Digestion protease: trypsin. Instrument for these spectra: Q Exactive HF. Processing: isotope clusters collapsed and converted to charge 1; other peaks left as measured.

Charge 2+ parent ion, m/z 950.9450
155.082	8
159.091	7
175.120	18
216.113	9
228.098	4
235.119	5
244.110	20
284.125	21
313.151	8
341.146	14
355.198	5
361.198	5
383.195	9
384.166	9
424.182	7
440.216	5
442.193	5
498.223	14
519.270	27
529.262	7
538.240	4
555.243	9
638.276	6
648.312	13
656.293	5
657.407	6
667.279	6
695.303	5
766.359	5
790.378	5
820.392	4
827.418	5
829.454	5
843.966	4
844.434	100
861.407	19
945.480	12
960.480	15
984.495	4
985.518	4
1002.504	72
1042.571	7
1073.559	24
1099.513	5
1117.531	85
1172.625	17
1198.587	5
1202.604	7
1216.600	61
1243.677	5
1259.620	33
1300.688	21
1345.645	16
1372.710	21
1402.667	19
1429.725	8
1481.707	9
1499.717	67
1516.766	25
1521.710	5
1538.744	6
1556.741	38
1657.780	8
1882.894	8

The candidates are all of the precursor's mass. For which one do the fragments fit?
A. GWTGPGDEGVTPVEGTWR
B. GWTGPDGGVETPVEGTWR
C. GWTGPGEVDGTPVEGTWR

Which one? C, GWTGPGEVDGTPVEGTWR. b and y ions that find a matching peak: 12 for A, 11 for B and 15 for C.

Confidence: 99%
Annotated peaks: 175.120 (y1); 361.198 (y2); 519.270 (y4); 648.312 (y5); 844.434 (y7); 945.480 (y8); 1002.504 (y9); 1117.531 (y10); 1216.600 (y11); 1345.645 (y12); 1402.667 (y13); 1499.717 (y14); 1556.741 (y15); 1657.780 (y16); 244.110 (b2); 984.495 (y9-H2O); 1099.513 (y10-H2O); 1198.587 (y11-H2O); 1481.707 (y14-H2O); 820.392 (y16-H2O^2); 384.166 (b4-H2O); 538.240 (b6-H2O); 766.359 (b8-H2O); 216.113 (a2); 155.082 (GP internal); 284.125 (PGE internal); 313.151 (TGPG internal); 341.146 (GPGE internal); 355.198 (GTPV internal); 383.195 (PGEV internal); 498.223 (PGEVD internal); 555.243 (PGEVDG internal); 159.091 (imm(W))